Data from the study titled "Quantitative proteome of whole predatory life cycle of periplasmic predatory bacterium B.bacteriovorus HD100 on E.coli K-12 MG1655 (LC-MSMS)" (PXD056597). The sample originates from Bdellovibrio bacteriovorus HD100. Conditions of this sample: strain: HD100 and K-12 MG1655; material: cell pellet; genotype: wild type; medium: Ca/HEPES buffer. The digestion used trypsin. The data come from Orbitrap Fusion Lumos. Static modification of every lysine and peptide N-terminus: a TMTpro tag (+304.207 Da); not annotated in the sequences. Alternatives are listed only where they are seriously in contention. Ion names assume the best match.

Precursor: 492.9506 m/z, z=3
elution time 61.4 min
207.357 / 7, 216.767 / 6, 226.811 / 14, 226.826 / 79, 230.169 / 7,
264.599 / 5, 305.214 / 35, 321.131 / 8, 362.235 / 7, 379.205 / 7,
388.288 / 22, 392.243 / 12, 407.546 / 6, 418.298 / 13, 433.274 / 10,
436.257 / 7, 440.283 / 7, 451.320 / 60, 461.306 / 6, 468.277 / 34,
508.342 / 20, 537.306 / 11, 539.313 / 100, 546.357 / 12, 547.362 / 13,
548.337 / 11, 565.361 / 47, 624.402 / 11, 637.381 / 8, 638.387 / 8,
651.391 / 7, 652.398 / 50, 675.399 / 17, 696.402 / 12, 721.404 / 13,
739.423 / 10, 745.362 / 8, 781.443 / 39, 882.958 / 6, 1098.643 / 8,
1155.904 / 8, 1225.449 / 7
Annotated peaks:
305.214 → cleaved tag
440.283 → a1
451.320 → y1
468.277 → b1
539.313 → b2
548.337 → y2-NH3
565.361 → y2
624.402 → a3
652.398 → b3
696.402 → y3
781.443 → b4
Top hit: YALEMNK
Confidence: secure, 98%
PTMs: only the fixed ones
Calculated monoisotopic mass: 1475.8303 Da
Mass error: -0.2 ppm
Bond coverage: 6 of 6
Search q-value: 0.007
Stretches of unproven order: none